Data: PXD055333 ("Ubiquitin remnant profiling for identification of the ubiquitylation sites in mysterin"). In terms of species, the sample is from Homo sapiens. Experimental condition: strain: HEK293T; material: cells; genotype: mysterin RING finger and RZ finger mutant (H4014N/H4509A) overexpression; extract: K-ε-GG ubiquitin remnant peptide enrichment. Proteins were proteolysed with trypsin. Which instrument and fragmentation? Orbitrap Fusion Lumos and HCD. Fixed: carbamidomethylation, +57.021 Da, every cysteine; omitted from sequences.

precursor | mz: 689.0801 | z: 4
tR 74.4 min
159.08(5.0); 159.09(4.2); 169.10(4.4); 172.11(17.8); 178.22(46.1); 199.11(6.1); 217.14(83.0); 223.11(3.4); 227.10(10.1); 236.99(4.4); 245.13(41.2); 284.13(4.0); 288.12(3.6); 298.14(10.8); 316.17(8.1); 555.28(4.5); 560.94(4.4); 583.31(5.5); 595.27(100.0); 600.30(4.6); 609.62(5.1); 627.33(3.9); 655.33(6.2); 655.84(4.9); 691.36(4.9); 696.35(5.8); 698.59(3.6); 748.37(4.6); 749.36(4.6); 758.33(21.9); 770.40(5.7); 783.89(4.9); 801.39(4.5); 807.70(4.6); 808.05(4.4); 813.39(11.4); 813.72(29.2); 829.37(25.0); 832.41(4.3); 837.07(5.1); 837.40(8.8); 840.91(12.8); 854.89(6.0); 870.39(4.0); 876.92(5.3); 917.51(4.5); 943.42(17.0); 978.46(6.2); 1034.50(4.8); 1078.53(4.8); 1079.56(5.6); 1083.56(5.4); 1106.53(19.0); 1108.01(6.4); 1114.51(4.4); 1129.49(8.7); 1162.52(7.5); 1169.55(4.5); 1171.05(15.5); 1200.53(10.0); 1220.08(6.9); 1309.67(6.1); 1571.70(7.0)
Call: MIAPEGSLVFHEK[GG]AWNAYPYCR
Est. probability: 0.99
Other contenders: none found
Modifications: a diglycine remnant of ubiquitin on K13 | Calculated mass: 2752.2890 Da | Error: +0.8 ppm | Intensity explained: 66% | Bond coverage: 13 of 21 | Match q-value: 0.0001 | Species: Homo sapiens | Observed mass: 2752.291 Da | Residues the ladder does not order: M1-I2, G6-S7, L8-F10, E12-K13, P19-R22
Labelled peaks:
m/z 159.09: imm. W
m/z 169.10: int(AP)
m/z 199.11: int(PE-CO)
m/z 217.14: a2
m/z 227.10: int(PE)
m/z 245.13: b2
m/z 284.13: int(PEG)
m/z 298.14: y4++
m/z 316.17: b3
m/z 583.31: int(PEGSLV)
m/z 595.27: y4
m/z 758.33: y5
m/z 813.39: y19+++
m/z 813.72: y19+++ isotope
m/z 829.37: y6
m/z 837.07: y20+++
m/z 837.40: y20+++ isotope
m/z 854.89: y12++
m/z 943.42: y7
m/z 1034.50: y15++
m/z 1106.53: y17++
m/z 1129.49: y8
m/z 1162.52: y18-NH3++
m/z 1171.05: y18++
m/z 1200.53: y9
m/z 1571.70: y11